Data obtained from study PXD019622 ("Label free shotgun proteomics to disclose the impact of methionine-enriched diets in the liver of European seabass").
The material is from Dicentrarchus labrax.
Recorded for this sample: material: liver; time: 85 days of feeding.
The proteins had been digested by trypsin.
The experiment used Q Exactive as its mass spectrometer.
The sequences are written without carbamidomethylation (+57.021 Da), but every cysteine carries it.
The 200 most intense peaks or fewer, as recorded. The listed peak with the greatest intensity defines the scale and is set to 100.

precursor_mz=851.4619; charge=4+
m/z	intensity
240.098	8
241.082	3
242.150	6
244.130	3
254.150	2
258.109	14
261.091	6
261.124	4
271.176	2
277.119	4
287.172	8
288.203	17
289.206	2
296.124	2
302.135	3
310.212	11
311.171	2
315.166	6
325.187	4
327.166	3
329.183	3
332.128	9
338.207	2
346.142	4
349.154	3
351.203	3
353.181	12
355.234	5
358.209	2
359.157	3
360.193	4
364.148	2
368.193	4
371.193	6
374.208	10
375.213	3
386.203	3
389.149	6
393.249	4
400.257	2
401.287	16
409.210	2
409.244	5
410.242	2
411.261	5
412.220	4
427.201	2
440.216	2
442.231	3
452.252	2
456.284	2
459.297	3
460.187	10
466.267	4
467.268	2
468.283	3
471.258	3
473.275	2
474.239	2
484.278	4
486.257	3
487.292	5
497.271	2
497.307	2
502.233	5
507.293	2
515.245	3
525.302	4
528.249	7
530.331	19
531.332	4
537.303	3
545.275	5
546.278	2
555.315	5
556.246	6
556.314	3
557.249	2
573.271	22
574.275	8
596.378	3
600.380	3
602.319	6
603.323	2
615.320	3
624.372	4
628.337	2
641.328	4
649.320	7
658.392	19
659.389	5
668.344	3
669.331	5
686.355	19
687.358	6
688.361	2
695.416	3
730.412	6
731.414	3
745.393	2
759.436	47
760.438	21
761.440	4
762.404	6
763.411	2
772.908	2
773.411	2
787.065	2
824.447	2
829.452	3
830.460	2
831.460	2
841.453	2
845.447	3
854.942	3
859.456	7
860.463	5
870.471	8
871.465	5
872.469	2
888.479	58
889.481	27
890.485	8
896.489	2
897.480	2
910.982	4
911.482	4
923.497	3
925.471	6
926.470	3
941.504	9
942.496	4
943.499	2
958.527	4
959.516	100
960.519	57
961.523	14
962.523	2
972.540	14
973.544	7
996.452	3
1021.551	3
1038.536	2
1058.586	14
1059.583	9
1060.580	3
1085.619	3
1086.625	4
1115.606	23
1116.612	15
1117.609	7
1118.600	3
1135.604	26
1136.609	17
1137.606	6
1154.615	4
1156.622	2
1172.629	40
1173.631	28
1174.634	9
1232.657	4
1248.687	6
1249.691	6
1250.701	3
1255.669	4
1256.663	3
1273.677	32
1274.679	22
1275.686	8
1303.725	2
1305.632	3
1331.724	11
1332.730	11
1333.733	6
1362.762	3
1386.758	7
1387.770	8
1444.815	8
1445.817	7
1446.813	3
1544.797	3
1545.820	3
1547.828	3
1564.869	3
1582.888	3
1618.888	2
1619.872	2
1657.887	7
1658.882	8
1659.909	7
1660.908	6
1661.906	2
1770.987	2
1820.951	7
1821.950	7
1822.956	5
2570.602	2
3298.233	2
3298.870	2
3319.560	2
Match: AMEQLLPLYIDKELYPVITGGVAETQELLR - firm
Elemental formula: C155H252N36O47S | Precursor mass error: +0.8 ppm | Share of listed intensity explained: 72% | Backbone bonds with an ion: 20 of 29 | Protein match: Aldehyde dehydrogenase family 3 member A2 (aldh3a2b, A0A8C4D9H3) | Position in protein: 81-110 | Neutral mass: 3401.818 Da | Order not shown by the fragments: A1-E3, P7-L8, Y9-I10, D11-E13, P16-V17, T19-G20, L29-R30
Peak assignments:
- y8, 959.52
- y7, 888.48
- y8 isotope, 960.52
- y6, 759.44
- b10, 1172.63
- y12, 1273.68
- b10 isotope, 1173.63
- y7 isotope, 889.48
- b20-H2O++, 1135.60
- y10, 1115.61
- y12 isotope, 1274.68
- b5, 573.27
- y6 isotope, 760.44
- b6, 686.36
- y4, 530.33
- y5, 658.39
- y2, 288.20
- y3, 401.29
- y10 isotope, 1116.61
- internal-EQ, 258.11
- y9, 1058.59
- y8 2nd isotope, 961.52
- internal-EQL-H2O, 353.18
- internal-PVI, 310.21
- b4, 460.19
- internal-PLY, 374.21
- y8-H2O, 941.50
- y9 isotope, 1059.58
- b3, 332.13
- b10 2nd isotope, 1174.63
- y7-H2O, 870.47
- y13 isotope, 1387.77
- y12 2nd isotope, 1275.69
- internal-EQ-H2O, 240.10
- b5 isotope, 574.28
- y7 2nd isotope, 890.49
- b14 isotope, 1658.88
- b14, 1657.89
- b15 isotope, 1821.95
- y13, 1386.76
- y10 2nd isotope, 1117.61
- b15, 1820.95
- internal-EQL, 371.19
- internal-MEQ, 389.15
- internal-PLYID, 602.32
- internal-TGGV, 315.17
- internal-QL, 242.15
- b5-NH3, 556.25
- b6 isotope, 687.36
- internal-ME, 261.09
- internal-PLYIDK, 730.41
- y5 isotope, 659.39
- internal-MEQL, 502.23
- a5, 545.28
- internal-LPLY, 487.29
- b15 2nd isotope, 1822.96
- internal-QLL, 355.23
- b6-NH3, 669.33
- internal-PVIT, 411.26
- internal-PVITGG, 525.30
- y6 2nd isotope, 761.44
- internal-YPV, 360.19
- b15++, 910.98
- b15++ isotope, 911.48
- internal-EQLL, 484.28
- internal-YP, 261.12
- y4 isotope, 531.33
- y12-H2O, 1255.67
- y8-H2O++, 471.26
- internal-PLYIDK isotope, 731.41
- y15-H2O, 1564.87
- b13, 1544.80
- internal-DK, 244.13
- internal-IDKE, 486.26
- y15, 1582.89
- y12-H2O isotope, 1256.66
- y9 2nd isotope, 1060.58
- internal-AET, 302.14
- internal-PLY isotope, 375.21
- internal-PVITG, 468.28
- internal-ITGG, 329.18
- b14++, 829.45
- internal-ETQ, 359.16
- b6-H2O, 668.34
- y2 isotope, 289.21
- b6 2nd isotope, 688.36
- internal-LYPV, 473.28
- y8 3rd isotope, 962.52
- y2-NH3, 271.18
- internal-PLYID isotope, 603.32
- b13++, 772.91
- b8, 896.49
- y12-H2O++, 628.34
- b5-NH3 isotope, 557.25
- b13++ isotope, 773.41
- a5 isotope, 546.28